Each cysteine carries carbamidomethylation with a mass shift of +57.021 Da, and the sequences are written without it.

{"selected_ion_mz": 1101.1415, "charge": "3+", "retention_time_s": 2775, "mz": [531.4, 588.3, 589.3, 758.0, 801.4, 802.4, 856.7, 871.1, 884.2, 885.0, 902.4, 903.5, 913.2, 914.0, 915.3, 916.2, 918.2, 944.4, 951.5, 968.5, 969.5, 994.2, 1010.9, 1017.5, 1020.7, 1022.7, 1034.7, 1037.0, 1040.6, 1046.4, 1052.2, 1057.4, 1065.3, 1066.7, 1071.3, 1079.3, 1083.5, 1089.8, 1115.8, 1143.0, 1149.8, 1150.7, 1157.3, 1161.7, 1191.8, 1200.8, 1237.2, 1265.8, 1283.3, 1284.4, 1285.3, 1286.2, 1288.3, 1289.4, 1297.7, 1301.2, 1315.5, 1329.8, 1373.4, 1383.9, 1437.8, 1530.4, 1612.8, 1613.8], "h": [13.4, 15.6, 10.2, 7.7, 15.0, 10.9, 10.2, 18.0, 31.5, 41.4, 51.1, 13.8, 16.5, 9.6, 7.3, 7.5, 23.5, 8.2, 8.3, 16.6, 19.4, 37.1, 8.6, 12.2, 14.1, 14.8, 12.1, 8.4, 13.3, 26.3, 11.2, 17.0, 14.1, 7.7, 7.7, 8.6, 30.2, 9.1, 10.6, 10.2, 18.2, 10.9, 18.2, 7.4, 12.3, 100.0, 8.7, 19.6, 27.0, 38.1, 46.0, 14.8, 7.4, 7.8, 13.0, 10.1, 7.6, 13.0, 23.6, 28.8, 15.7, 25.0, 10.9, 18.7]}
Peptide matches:
1) NQGQESGAGCGPGDVFPERRGQDGHGDQGNAF: confident
Modifications: only the fixed ones | Explained intensity: 46% | Source protein: Keratinocyte proline-rich protein (KPRP, Q5T749) | Measured neutral mass: 3300.403 Da
What each peak is:
ion	m/z
y(14)^2	758.0
y(16)^2	871.1
y(9)	902.4
y(9) M+1	903.5
y(27)^3	916.2
y(17)^2	944.4
y(18)^2	994.2
y(10)	1017.5
y(30)^3	1020.7
b(30)^3	1022.7
b(11)	1046.4
y(20)-H2O^2	1071.3
b(21)^2	1079.3
b(22)^2	1143.0
y(22)^2	1157.3
b(23)^2	1200.8
y(23)^2	1237.2
y(24)^2	1265.8
b(25)^2	1297.7
y(25)^2	1301.2
b(14)	1315.5
y(26)^2	1329.8
y(27)^2	1373.4
b(27)^2	1383.9
y(28)^2	1437.8
y(30)^2	1530.4

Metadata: The sample is from Homo sapiens. Recorded for this sample: method: Orbitrap Fusion Lumos, chymotrypsin digest, CID. The sample was digested using chymotrypsin. MS2 fragmentation method: CID. MS2 resolution: low (0.5 m/z tolerance).